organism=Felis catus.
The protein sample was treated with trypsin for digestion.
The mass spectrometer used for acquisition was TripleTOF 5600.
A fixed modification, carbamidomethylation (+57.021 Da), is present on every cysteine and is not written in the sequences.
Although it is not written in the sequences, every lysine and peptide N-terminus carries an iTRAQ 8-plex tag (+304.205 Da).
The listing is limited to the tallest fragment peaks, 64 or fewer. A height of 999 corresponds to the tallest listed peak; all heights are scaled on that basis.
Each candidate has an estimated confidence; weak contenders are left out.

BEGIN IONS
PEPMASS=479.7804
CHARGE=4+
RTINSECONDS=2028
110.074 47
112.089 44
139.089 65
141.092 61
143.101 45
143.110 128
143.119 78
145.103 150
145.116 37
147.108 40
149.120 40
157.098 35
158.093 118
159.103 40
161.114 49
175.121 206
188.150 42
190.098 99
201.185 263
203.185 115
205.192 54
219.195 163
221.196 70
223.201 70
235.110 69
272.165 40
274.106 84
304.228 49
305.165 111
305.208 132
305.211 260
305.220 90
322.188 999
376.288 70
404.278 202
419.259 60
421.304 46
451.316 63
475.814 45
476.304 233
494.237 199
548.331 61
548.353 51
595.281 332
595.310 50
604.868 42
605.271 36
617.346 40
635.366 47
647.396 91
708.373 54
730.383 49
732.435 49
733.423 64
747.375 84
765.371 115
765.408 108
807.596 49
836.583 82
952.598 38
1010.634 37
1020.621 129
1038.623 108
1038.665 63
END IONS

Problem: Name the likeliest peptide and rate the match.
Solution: VKDSLGLTGDFR
Assignment confidence: high, 99%

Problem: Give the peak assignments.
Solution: 158.09 y1-NH3, 175.12 y1, 305.17 y2-NH3, 305.21 cleaved tag, 322.19 y2, 376.29 a1, 404.28 b1, 476.30 b3^2, 494.24 y4, 548.33 internal KD, 595.28 y5, 604.87 b6^2, 635.37 internal KDS, 708.37 y6, 747.38 y7-H2O, 836.58 b2, 1020.62 b4-H2O, 1038.62 b4

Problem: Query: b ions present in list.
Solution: b1, b2, b3, b4 and b6.

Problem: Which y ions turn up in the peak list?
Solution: y1, y2, y4, y5 and y6.

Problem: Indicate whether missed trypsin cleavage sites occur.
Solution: 1 in total, after K2.